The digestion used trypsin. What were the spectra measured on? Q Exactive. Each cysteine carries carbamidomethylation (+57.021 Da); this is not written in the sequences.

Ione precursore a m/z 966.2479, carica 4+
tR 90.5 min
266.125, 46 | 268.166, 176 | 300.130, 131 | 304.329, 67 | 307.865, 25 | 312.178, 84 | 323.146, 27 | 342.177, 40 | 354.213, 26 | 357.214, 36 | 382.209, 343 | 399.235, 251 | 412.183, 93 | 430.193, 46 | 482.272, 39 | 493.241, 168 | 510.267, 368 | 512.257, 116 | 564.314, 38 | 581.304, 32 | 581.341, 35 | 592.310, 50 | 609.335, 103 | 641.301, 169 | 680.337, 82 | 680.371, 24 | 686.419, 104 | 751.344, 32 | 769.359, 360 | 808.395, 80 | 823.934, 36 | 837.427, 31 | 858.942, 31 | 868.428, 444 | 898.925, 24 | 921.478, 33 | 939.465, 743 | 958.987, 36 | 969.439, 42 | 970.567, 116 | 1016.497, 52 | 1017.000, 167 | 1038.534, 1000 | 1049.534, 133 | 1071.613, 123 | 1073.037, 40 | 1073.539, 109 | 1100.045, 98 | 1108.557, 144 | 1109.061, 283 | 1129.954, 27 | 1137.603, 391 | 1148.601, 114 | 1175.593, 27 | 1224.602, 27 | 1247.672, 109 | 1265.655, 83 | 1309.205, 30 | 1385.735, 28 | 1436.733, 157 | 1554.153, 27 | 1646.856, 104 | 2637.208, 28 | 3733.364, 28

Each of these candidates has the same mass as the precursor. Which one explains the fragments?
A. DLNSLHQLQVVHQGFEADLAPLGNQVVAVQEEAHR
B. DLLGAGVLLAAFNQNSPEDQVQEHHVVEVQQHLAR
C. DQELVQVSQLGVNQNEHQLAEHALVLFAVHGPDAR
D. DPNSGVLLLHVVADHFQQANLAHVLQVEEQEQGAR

Option A. Matched b and y fragment ions: 26 for A, 0 for B, 0 for C and 2 for D.

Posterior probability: 99%
Fragment annotation: internal HQ (266.13); internal PLG (268.17); internal GNQ (300.13); y2 (312.18); internal HQG (323.15); internal NQV (342.18); internal PLGN (382.21); b4-H2O (412.18); b4 (430.19); internal PLGNQ (510.27); y4 (512.26); internal PLGNQV (609.34); y5 (641.30); b6 (680.34); y6-H2O (751.34); y6 (769.36); b7 (808.40); y15++ (823.93); b15++ (858.94); y7 (868.43); b8 (921.48); y8 (939.47); b17++ (958.99); b18++ (1016.50); y9 (1038.53); b9 (1049.53); b19++ (1073.04); y20++ (1073.54); b20-NH3++ (1100.05); b20++ (1108.56); b20++ M+1 (1109.06); y10 (1137.60); b10 (1148.60); y22++ (1175.59); b11 (1247.67); y11 (1265.66); y13 (1436.73); y15 (1646.86)